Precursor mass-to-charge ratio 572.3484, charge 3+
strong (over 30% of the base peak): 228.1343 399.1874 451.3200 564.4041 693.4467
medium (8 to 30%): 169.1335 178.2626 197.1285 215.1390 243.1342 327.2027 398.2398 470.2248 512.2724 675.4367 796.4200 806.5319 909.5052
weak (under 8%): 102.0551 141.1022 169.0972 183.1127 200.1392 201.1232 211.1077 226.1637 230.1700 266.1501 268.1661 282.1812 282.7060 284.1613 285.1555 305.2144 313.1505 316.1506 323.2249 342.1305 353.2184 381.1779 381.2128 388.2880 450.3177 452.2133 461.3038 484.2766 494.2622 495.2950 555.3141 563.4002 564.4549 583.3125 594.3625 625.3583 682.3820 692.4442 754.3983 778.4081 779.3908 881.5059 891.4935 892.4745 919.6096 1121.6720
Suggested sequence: LNVAPVSDIIEIK(tmtpro)
Confidence in the match: almost certain, 99%
Formula: C72[13C]7H136N16[15N]2O23
Theoretical neutral mass: 1714.0201 Da
Mass error: +1.9 ppm
Share of listed intensity explained: 84%
Protein: Electron transfer flavoprotein subunit alpha, mitochondrial (Etfa, Q99LC5)
Residues: 127-139
Protein's organism: Mus musculus
Order not fixed by the main ion series: L1-N2, S7-D8
Assigned peaks: 451.3200 = y1+ +K(tmtpro) | 226.1637 = y1++ | 564.4041 = y2+ +I | 282.7060 = y2++ | 693.4467 = y3+ +E | 806.5319 = y4+ +I | 919.6096 = y5+ +I | 1121.6720 = y7+ +SD | 228.1343 = b2+ +LN | 327.2027 = b3+ +V | 398.2398 = b4+ +A | 495.2950 = b5+ +P | 594.3625 = b6+ +V | 796.4200 = b8+ +SD | 909.5052 = b9+ +I | 675.4367 = y3-H2O+ | 211.1077 = b2-NH3+ | 381.2128 = b4-NH3+ | 778.4081 = b8-H2O+ | 779.3908 = b8-NH3+ | 891.4935 = b9-H2O+ | 892.4745 = b9-NH3+ | 200.1392 = a2+ | 881.5059 = a9+ | 141.1022 = int. AP-CO | 169.0972 = int. AP | 169.1335 = int. PV-CO | 197.1285 = int. PV | 215.1390 = int. IE-CO | 243.1342 = int. IE | 266.1501 = int. PVS-H2O | 268.1661 = int. VAP | 284.1613 = int. PVS | 285.1555 = int. NVA | 316.1506 = int. SDI | 399.1874 = int. PVSD | 512.2724 = int. PVSDI | 625.3583 = int. PVSDII | 102.0551 = Imm-E | 305.2144 = tag ion

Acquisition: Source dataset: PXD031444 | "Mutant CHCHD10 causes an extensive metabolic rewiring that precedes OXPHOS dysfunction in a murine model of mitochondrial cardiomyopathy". The material is from Mus musculus. The sample: material: heart. The proteins were cleaved with trypsin. Measured on Orbitrap Fusion Lumos (HCD).